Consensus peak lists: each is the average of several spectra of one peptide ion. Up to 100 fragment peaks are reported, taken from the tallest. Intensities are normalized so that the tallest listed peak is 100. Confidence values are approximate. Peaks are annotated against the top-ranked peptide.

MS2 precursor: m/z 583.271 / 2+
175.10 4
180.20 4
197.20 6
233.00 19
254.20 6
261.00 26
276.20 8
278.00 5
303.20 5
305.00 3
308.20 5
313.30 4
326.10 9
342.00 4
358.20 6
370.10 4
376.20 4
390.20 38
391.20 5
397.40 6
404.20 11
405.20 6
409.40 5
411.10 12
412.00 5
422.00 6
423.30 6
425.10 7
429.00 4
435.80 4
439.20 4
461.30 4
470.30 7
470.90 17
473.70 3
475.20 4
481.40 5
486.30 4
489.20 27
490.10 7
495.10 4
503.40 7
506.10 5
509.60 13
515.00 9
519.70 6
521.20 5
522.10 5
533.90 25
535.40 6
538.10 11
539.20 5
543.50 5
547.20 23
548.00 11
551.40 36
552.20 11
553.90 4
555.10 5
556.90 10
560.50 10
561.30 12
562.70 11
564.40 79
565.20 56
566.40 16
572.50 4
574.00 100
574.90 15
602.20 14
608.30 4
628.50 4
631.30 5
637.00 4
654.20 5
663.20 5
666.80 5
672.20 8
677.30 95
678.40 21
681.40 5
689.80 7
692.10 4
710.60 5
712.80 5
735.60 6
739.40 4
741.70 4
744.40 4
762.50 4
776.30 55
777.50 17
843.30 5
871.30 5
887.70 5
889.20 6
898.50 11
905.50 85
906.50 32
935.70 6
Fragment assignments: 175.10 (y1), 233.00 (a2), 261.00 (b2), 390.20 (b3), 391.20 (b3 M+1), 404.20 (y3), 489.20 (b4), 490.10 (b4 M+1), 547.20 (y4-17), 564.40 (y4), 574.00 (precursor-18^2+), 602.20 (b5), 677.30 (y5), 678.40 (y5 M+1), 744.40 (b6-18), 776.30 (y6), 905.50 (y7), 906.50 (y7 M+1)
Candidate: M(ox)IEVLC(cam)NDR
Est. probability: 99%
PTMs: oxidation on M1 and carbamidomethylation on C6; Monoisotopic mass: 1164.5267 Da; Matched intensity: 51%; Bonds covered: 6 of 8; From protein: Ubiquitin-like modifier hub1 (hub1, O94650); Protein positions: 1-9

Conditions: The sample originates from Schizosaccharomyces pombe. Fragmentation = CID. Low-resolution MS/MS; allow 0.5 m/z on fragment masses.